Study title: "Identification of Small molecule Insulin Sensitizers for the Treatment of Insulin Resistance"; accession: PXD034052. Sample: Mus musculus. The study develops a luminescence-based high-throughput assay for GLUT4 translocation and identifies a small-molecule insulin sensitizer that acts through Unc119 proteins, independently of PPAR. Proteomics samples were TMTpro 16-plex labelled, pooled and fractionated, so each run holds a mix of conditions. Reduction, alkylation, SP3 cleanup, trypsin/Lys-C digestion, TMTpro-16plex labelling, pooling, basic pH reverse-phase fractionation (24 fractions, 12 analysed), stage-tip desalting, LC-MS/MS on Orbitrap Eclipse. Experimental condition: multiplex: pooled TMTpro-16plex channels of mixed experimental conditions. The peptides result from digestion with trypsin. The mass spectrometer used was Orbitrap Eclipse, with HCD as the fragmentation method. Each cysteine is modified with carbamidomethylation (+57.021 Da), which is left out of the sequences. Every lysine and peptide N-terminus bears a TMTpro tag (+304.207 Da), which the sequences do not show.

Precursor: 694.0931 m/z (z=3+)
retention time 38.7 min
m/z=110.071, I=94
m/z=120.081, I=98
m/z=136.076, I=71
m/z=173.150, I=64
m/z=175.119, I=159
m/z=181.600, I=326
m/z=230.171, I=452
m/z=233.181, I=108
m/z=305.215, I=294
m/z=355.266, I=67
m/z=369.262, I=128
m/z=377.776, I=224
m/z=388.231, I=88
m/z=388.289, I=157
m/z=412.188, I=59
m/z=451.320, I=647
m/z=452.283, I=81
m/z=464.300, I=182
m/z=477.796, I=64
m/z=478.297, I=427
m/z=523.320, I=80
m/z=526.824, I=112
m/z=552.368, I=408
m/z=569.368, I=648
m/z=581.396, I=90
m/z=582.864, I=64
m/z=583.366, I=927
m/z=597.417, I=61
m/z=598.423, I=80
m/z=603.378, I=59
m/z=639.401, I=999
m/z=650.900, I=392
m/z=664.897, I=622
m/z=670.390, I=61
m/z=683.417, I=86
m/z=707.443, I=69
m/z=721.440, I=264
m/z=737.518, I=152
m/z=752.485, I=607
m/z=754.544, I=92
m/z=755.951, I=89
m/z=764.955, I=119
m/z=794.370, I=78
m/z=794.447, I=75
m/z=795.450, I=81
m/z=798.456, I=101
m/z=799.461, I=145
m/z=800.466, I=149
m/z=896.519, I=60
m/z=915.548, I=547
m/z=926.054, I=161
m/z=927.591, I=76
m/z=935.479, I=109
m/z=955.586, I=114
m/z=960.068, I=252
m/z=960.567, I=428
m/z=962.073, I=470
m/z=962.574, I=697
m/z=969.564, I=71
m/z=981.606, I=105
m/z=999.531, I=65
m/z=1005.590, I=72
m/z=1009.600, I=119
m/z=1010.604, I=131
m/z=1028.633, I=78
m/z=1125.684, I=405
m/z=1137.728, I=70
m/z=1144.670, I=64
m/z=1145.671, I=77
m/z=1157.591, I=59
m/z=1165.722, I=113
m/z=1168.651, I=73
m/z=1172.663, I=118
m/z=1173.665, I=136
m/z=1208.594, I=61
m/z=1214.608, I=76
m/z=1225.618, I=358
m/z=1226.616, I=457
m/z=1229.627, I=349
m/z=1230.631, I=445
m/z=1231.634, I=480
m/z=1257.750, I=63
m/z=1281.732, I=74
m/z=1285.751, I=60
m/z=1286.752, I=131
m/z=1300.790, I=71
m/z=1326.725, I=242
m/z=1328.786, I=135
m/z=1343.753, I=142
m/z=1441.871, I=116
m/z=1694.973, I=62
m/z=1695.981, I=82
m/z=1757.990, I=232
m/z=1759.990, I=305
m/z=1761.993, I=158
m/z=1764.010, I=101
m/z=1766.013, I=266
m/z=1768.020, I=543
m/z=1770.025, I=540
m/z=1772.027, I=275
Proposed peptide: KW(+31.99)PLYLSTK, fairly high
Modifications: dioxidation on W2 | Chemical formula: C80[13C]21H161N15[15N]6O24 | Calculated monoisotopic mass: 2079.2550 Da | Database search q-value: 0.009 | Source protein: Isocitrate dehydrogenase [NADP], mitochondrial (Idh2, P54071) | Residues: 243-251 | Species: Mus musculus | Precursor neutral mass: 2079.257 Da | Order not shown by the fragments: none
Fragment annotation: 451.320 is y1 | 552.368 is y2 | 639.401 is y3 | 752.485 is y4 | 915.548 is y5 | 1028.633 is y6 | 1125.684 is y7 | 1343.753 is y8 | 737.518 is b1 | 369.262 is b1 2+ | 955.586 is b2 | 478.297 is b2 2+ | 526.824 is b3 2+ | 1165.722 is b4 | 583.366 is b4 2+ | 1328.786 is b5 | 664.897 is b5 2+ | 1441.871 is b6 | 721.440 is b6 2+ | 764.955 is b7 2+ | 1326.725 is y8-NH3 | 755.951 is b7-H2O 2+ | 927.591 is a2 | 1137.728 is a4 | 1300.790 is a5 | 136.076 is immonium Y | 305.215 is intact tag